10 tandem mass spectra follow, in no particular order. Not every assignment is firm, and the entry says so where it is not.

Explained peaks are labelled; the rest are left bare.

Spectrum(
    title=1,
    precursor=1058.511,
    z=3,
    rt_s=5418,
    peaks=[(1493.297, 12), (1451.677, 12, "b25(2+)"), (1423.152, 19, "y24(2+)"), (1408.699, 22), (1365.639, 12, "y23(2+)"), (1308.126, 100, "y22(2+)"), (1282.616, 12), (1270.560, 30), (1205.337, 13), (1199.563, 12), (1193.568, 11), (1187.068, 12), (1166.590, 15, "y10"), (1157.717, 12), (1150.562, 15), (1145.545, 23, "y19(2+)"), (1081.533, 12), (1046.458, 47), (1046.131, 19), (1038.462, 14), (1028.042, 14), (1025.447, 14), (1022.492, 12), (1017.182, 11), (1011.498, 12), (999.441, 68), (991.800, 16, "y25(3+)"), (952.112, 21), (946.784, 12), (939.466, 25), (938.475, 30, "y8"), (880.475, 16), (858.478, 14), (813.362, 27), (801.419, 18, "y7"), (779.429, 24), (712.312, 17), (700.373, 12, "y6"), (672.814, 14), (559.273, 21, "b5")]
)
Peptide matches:
* ISKDDPEVQFSWFVDDVEVHTAQTQPR, 0.90

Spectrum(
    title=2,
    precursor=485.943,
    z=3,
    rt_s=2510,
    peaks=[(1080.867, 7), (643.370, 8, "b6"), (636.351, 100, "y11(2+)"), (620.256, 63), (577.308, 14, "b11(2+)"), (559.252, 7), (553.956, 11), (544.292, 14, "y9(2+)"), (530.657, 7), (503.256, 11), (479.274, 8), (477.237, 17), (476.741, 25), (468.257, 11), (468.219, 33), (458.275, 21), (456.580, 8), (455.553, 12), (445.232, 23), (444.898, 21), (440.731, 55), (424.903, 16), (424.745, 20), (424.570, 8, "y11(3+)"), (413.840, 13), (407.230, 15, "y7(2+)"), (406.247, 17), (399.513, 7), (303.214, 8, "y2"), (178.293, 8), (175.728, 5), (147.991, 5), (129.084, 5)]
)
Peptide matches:
* AIAIHHPNVAEKR, 0.50
* another sequence or form, 0.50

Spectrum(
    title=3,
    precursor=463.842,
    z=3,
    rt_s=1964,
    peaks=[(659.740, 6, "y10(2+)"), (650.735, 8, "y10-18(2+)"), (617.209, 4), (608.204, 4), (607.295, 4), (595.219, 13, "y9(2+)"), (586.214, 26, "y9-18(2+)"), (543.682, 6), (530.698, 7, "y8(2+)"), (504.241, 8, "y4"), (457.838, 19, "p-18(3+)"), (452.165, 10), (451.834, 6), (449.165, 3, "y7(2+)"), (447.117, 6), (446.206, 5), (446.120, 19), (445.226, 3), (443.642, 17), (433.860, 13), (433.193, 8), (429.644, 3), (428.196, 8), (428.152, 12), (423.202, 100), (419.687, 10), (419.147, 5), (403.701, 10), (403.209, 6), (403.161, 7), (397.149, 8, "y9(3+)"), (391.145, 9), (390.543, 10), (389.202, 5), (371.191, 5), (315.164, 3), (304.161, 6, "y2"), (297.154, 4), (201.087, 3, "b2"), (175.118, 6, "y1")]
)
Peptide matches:
* AEEYPEEAEER, carrying a calcium ion in place of two protons (+37.947 Da) at an undetermined site, 0.90
Source protein: Thyroid hormone receptor-associated protein 3 (Thrap3, Q569Z6)

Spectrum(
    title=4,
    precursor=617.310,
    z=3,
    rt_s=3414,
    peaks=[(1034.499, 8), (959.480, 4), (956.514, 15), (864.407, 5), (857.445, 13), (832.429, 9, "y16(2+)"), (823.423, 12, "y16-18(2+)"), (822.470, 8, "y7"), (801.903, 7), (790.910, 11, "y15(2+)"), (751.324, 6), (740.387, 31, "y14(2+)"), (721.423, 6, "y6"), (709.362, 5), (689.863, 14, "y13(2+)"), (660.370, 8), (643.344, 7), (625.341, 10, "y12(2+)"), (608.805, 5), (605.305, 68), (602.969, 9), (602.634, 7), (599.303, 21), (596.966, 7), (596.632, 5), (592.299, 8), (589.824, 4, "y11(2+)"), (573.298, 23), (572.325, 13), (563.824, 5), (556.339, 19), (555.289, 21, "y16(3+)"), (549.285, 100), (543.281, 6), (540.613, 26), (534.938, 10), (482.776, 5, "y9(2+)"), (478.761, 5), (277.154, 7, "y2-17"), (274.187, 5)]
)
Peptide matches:
* GET[Dehydrated]TTEAVDAATAEKVFK, 0.75
* GE[Dehydrated]TTTEAVDAATAEKVFK, 0.10
* GETT[Dehydrated]TEAVDAATAEKVFK, 0.05
Localization is not certain.
Source protein: Immunoglobulin G-binding protein G (spg, P06654)

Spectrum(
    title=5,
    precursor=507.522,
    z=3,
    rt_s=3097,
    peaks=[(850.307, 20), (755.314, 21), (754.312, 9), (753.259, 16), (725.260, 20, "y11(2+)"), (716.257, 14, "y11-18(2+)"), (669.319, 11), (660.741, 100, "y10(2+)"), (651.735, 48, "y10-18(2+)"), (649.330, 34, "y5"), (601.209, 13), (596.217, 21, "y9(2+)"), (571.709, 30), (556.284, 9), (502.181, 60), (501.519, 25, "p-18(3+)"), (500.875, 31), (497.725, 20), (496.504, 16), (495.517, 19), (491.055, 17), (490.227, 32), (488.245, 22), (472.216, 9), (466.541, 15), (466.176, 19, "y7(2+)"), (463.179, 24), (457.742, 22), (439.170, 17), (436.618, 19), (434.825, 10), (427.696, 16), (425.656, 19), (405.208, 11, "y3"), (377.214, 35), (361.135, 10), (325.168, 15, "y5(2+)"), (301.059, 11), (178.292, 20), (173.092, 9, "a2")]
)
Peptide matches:
* AEEMEDEPFTER with a calcium ion in place of two protons (+37.947 Da); the site is not settled, 0.90
Source protein: Thyroid hormone receptor-associated protein 3 (Thrap3, Q569Z6)

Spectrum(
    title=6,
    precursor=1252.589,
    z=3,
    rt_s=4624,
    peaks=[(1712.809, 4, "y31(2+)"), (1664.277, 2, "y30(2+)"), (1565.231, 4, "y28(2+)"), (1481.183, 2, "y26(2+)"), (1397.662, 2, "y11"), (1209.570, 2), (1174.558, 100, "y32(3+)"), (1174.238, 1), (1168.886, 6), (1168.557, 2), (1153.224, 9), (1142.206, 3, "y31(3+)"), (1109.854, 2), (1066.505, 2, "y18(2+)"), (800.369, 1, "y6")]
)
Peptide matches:
* YAPPPTPAPATQM[Oxidation]PSTPGFVGYNPYSHLAYNNYR, 0.60
* another sequence or form, 0.40

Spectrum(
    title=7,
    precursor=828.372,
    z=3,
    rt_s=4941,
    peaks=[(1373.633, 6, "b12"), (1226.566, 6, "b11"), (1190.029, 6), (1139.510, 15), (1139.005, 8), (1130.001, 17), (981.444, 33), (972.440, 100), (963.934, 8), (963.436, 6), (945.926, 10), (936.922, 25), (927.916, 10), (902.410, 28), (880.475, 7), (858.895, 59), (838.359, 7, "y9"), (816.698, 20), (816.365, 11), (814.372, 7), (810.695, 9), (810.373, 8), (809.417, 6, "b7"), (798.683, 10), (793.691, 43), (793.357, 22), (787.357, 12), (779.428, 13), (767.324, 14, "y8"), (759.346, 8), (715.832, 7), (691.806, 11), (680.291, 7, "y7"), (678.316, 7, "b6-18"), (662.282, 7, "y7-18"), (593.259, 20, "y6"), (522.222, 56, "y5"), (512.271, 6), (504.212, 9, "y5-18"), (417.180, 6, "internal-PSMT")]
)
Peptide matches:
* FPPPQELSQDSFGSQASSAPSMTS, 0.90
Source protein: AT-rich interactive domain-containing protein 1A (Arid1a, A2BH40)

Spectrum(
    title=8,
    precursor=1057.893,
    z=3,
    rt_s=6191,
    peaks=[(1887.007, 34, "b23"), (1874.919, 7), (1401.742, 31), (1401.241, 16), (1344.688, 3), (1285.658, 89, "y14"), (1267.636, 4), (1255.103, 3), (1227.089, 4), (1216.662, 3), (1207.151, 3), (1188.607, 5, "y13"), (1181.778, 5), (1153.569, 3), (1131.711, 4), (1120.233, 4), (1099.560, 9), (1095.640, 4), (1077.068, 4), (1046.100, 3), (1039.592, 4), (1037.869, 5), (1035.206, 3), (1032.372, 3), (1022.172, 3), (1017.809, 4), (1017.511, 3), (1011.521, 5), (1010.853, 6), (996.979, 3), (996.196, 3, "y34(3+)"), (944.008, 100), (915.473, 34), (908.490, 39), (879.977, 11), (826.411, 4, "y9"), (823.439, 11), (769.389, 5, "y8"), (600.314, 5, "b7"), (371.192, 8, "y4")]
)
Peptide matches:
* GAGGFPLPPLSPGGGAVAAALGAPPPPAGPGMLPSPA, 0.60
* another sequence or form, 0.40

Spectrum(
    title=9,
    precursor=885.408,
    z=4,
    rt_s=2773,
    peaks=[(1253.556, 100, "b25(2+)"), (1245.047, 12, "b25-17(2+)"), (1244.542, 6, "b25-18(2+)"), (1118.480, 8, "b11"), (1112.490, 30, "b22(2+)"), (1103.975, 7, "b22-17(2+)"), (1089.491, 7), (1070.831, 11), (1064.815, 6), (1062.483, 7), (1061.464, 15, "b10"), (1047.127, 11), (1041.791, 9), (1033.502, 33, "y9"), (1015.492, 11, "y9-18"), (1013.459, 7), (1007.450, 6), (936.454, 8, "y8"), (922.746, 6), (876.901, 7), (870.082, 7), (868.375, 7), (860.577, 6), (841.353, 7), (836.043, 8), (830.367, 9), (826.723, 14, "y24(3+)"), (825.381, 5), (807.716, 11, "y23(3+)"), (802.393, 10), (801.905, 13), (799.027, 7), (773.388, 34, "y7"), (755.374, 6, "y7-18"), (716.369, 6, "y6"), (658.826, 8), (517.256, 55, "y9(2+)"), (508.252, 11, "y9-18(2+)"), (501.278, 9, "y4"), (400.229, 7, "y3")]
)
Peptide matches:
* GGTNPYSQQQGPPSGPQQGHGYPGQPYGSQTPQR, 0.90
Source protein: AT-rich interactive domain-containing protein 1A (Arid1a, A2BH40)

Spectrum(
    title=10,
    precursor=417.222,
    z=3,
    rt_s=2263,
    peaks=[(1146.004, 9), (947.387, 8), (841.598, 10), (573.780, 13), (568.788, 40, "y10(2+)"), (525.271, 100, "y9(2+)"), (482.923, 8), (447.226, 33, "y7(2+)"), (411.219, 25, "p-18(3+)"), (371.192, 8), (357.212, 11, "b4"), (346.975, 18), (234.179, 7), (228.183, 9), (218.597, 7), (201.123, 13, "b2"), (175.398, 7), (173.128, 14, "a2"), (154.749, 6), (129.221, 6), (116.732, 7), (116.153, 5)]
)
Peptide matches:
* LSGVNVVYDQR, 0.50
* another sequence or form, 0.50

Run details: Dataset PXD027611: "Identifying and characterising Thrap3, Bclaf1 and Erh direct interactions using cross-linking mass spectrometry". Derived from Mus musculus. Sample details: strain: mouse embryonic stem cells; material: nuclear extract; treatment: DSSO cross-linking; extract: anti-ARID1A immunoprecipitation, high-pH reversed-phase fractionated. Digestion was done with trypsin. MS/MS on Orbitrap Fusion Lumos, fragmentation by CID.